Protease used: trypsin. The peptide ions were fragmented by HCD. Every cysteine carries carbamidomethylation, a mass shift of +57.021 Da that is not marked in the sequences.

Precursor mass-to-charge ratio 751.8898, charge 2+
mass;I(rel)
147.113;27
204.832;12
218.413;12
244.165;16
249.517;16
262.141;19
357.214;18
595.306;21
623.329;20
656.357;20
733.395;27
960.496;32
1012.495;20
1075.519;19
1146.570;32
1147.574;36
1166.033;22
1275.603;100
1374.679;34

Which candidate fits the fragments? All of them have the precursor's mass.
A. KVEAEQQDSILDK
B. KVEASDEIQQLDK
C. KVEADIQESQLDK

C
Matched b and y ion counts: 7 for A, 7 for B and 9 for C.

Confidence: almost certain, 99%
Fragment assignments:
y1 147.113
y2 262.141
b3 357.214
b6 656.357
y8 960.496
y9 1075.519
y10 1146.570
y10 iso1 1147.574
y11 1275.603
y12 1374.679